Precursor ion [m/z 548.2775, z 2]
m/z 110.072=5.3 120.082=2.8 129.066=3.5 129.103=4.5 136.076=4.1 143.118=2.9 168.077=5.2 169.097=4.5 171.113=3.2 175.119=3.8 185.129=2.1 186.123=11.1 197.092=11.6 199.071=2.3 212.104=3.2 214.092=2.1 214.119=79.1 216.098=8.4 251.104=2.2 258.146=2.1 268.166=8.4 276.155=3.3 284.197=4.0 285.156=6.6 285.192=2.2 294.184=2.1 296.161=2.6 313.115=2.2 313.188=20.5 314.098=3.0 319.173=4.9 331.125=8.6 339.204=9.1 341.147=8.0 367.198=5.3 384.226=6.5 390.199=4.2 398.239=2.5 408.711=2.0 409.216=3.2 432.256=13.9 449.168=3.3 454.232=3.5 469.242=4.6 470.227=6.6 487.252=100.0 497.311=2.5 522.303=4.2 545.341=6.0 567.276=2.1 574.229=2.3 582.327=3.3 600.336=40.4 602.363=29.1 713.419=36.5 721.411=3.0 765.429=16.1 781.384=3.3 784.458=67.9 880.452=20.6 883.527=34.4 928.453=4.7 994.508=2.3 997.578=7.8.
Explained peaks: 602.363 [y6], 880.452 [y8], 765.429 [y7], 432.256 [y4], 331.125 [b3], 216.098 [b2], 545.341 [y5], 319.173 [y3], 136.076 [imm. Y], 175.119 [y1], 314.098 [b3-NH3], 199.071 [b2-NH3], 313.115 [b3-H2O]
Best hit: TNDYGILSGR
Probability: 0.99
Modifications: none
Elemental formula: C46H74N14O17
Theoretical neutral mass: 1094.5356 Da
Precursor mass error: +4.4 ppm
Explained intensity: 18%
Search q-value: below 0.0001
From protein: Cysteine--tRNA ligase (cysS, F0RGD0)
Residues: 168-177
Protein's organism: Cellulophaga lytica
Observed mass: 1094.540 Da
Stretches of unproven order: T1-N2, S8-G9
Probably co-isolated: VNVAILPNEK (2+), giving 214.119 [b2], 276.155 [y2], 313.188 [b3], 384.226 [b4], 390.199 [y3], 487.252 [y4], 497.311 [b5], 600.336 [y5], 713.419 [y6], 784.458 [y7], 883.527 [y8]

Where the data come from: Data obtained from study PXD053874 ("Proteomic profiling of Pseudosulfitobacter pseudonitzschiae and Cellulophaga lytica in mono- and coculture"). The study's record names Cellulophaga lytica and Pseudosulfitobacter pseudonitzschiae. Sample details: material: cells from agar colonies; medium: RMAR agar (1.2% agar). The proteins underwent trypsin digestion. MS/MS on Orbitrap Exploris 480, fragmentation by HCD.